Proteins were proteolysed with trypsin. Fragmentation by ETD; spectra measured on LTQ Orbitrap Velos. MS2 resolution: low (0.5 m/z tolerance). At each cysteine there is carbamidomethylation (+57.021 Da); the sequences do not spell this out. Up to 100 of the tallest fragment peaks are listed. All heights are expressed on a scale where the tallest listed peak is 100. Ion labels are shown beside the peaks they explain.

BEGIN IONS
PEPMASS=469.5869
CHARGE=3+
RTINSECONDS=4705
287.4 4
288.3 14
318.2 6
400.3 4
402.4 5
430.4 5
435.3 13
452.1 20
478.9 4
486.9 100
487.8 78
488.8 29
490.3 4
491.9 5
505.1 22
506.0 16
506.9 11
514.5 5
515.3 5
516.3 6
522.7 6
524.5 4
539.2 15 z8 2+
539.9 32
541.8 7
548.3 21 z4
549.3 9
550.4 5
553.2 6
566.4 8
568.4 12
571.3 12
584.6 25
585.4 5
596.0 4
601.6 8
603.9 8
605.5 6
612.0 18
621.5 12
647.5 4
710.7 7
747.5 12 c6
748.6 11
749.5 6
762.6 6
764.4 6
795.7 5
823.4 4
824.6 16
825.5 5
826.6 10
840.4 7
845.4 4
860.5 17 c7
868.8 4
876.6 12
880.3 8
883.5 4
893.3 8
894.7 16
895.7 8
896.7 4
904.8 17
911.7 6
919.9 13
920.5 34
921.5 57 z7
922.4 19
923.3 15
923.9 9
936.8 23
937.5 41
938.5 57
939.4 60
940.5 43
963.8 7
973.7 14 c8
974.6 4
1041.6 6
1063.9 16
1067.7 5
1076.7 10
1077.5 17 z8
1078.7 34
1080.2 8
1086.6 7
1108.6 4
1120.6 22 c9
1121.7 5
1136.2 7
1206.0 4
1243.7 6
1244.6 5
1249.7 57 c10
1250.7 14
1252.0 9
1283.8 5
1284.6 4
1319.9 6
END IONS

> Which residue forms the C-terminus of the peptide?
R (arginine).

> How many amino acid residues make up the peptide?
Peptide length = 11 residues.

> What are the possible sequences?
#1 ALERPYLLM(ox)ER (prob. 0.99)

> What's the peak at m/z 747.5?
The ion c6 accounts for m/z 747.5: the first 6 residues (ALERPY), charge 1+.